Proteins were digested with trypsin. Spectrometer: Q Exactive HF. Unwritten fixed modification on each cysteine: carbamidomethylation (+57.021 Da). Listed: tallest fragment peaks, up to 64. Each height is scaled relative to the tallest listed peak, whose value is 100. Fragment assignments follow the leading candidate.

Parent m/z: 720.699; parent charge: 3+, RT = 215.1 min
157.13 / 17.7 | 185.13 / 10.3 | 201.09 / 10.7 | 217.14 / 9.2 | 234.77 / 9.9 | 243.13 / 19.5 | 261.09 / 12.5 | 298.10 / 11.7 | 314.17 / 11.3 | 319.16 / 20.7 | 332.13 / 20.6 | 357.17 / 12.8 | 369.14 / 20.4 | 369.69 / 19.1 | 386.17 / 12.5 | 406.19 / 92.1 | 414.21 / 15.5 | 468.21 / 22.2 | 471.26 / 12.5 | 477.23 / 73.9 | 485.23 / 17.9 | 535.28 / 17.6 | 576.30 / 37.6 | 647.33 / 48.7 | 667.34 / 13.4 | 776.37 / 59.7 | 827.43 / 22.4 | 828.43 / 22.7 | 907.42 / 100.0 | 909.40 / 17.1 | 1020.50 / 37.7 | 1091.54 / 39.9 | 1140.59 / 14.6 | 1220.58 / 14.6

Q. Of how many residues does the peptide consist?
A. Residue count: 22.

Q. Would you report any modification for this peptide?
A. No modification to report.

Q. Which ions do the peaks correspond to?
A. {"internal-AL-CO": 157.13, "internal-AL": 185.13, "internal-EA": 201.09, "internal-LE": 243.13, "internal-ME": 261.09, "b3-NH3": 298.10, "internal-ALE": 314.17, "y3": 319.16, "internal-MEA": 332.13, "internal-ADAV": 357.17, "b4-NH3": 369.14, "b4": 386.17, "y4": 406.19, "b5-NH3": 468.21, "y5": 477.23, "b5": 485.23, "y6": 576.30, "y7": 647.33, "y8": 776.37, "b9": 827.43, "b9 isotope": 828.43, "y9": 907.42, "y10": 1020.50, "y11": 1091.54, "b12": 1140.59, "y12": 1220.58}

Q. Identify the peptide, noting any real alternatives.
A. QADAVLSAALEAIMEAVASGDK (99%)

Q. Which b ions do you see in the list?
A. b4, b5, b9 and b12.

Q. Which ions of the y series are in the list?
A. y3, y4, y5, y6, y7, y8, y9, y10, y11 and y12.

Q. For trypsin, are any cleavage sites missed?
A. None.

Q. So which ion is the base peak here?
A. The ion at m/z 907.42 is y9, corresponding to the last 9 residues (MEAVASGDK), charge 1+.